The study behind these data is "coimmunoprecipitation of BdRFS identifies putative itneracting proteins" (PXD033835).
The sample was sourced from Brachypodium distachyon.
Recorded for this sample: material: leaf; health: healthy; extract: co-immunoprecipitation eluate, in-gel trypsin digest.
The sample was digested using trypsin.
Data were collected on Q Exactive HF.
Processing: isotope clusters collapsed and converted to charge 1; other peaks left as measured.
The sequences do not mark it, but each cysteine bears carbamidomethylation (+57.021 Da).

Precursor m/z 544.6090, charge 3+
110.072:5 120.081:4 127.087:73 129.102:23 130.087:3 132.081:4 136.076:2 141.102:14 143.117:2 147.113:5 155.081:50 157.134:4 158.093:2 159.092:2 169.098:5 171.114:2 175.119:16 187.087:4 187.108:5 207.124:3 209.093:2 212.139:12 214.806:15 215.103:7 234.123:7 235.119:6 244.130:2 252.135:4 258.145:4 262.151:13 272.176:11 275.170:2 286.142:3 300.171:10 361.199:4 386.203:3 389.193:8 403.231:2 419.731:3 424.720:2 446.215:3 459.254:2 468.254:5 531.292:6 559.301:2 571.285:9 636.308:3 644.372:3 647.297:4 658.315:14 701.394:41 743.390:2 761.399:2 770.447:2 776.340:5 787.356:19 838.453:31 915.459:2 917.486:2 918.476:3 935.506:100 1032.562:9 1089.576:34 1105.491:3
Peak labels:
* 129.10 = y1-H2O
* 130.09 = y1-NH3
* 147.11 = y1
* 187.11 = a2
* 215.10 = b2
* 258.15 = a3
* 275.17 = y2
* 286.14 = b3
* 386.20 = y3-H2O
* 419.73 = b8-H2O++
* 647.30 = y5
* 743.39 = b7
* 776.34 = y6
* 838.45 = b8-H2O
* 1105.49 = y9
Match: VDAIKDTLENEEQK (prob. 0.90)
Chemical formula: C68H114N18O28; Intensity explained: 16%; Cleavages seen: 8 of 13; Source protein: RuBisCO large subunit-binding protein subunit beta, chloroplastic (LOC100837414, I1H1D0); Taxon: Brachypodium distachyon; Measured neutral mass: 1630.805 Da; Residues whose order the peaks leave open: V1-D2, I4-K5, D6-T7, N10-E12